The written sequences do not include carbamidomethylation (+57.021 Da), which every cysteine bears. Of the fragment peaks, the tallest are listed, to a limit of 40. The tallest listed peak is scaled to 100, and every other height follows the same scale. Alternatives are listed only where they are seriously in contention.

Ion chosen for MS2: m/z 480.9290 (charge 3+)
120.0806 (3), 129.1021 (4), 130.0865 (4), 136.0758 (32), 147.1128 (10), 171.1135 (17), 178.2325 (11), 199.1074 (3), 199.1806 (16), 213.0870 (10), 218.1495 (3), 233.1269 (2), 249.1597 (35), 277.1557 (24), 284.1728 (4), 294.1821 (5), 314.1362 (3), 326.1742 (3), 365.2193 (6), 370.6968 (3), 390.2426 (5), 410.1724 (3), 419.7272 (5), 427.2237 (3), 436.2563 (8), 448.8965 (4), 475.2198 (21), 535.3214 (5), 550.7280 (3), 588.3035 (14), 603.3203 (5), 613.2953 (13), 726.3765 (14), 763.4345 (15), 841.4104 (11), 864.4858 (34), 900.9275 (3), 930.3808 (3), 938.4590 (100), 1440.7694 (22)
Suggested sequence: LYLIPDIAEEHK, 80%; LYLLPDIAEEHK, 20%
Observed mass: 1439.765 Da
Matched peaks, taking the likeliest candidate: 129.10 is y1-H2O+ | 130.09 is y1-NH3+ | 136.08 is Y immonium | 147.11 is y1+ | 213.09 is PD internal | 249.16 is a2+ | 277.16 is b2+ | 284.17 is y2+ | 326.17 is IPD internal | 390.24 is b3+ | 613.30 is y5+ | 726.38 is y6+ | 841.41 is y7+ | 938.46 is y8+ | 1440.77 is parent+

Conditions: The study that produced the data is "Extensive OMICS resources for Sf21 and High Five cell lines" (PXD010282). Species listed for the study: Spodoptera frugiperda and Trichoplusia ni. Sample conditions: strain: High Five; material: cells; extract: tryptic peptides, high pH reversed-phase prefractionated; method: MaxQuant Andromeda peak list, HCD FTMS. Digest: trypsin. Multiply charged fragments may be listed at their singly charged m/z, since the data were charge-deconvoluted.